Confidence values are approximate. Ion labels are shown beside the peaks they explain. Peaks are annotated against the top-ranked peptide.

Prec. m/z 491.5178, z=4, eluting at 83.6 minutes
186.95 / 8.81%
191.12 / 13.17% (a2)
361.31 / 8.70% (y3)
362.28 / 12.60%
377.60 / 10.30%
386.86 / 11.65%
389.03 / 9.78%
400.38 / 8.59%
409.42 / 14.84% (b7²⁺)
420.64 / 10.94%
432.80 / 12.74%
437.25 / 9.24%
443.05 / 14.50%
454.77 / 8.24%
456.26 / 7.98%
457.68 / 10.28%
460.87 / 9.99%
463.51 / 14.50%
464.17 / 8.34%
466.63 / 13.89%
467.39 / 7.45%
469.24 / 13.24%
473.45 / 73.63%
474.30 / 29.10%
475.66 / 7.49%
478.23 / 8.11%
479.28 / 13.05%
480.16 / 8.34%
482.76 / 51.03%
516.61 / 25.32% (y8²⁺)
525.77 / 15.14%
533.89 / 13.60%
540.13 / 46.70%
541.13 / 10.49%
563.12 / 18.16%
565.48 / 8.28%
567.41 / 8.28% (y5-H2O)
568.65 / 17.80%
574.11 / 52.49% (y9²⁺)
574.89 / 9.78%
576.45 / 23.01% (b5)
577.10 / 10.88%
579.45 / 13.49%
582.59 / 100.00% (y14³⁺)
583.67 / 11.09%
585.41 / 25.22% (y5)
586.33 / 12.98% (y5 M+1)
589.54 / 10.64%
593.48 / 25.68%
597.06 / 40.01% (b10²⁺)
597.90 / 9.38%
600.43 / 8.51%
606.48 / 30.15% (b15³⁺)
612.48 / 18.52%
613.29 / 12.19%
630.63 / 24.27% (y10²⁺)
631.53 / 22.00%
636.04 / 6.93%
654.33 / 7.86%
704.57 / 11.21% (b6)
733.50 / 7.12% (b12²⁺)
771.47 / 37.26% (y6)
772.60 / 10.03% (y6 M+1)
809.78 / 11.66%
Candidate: AFKNDKIDFIWSHTLK
Estimated confidence: firm
Elemental formula: C93H139N23O24; Bonds covered: 10 of 15; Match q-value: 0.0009

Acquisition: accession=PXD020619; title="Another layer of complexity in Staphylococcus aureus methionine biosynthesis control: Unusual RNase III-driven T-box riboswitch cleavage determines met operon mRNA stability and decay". Species of origin: Staphylococcus aureus subsp. aureus str. Newman. Enzyme used for proteolysis: trypsin. The method of fragmentation was CID. Low-resolution MS/MS; allow 0.5 m/z on fragment masses.